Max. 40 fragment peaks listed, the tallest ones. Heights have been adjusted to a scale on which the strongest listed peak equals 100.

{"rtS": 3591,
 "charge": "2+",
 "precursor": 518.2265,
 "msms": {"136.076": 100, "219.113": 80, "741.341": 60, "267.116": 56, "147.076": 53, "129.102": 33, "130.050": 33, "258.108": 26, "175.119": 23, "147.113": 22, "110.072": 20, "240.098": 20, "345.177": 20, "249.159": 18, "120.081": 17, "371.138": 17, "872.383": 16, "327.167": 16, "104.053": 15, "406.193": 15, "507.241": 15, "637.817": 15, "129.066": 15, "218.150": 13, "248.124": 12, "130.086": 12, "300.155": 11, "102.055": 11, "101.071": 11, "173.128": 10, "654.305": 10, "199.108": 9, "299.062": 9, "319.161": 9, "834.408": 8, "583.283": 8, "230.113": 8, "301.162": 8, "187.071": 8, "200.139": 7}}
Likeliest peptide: YMSFTSGDK, secure
Modifications: none | Elemental formula: C45H66N10O16S | Calculated monoisotopic mass: 1034.4379 Da | Cleavages seen: 7 of 8 | Neutral mass: 1034.438 Da | Order not shown by the fragments: G7-D8
Peak identities:
136.08  Imm-Y
741.34  y7
267.12  a2
129.10  y1-H2O
147.11  y1
120.08  Imm-F
872.38  y8
104.05  Imm-M
406.19  y4
507.24  y5
130.09  y1-NH3
654.31  y6
319.16  y3

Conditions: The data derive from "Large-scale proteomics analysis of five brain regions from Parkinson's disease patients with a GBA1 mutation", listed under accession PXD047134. The analysed material came from Homo sapiens. Sample details: material: brain tissue; clinical group: idiopathic Parkinson's disease. Protease for the digest: trypsin. Fragmentation by HCD; spectra measured on Q Exactive HF.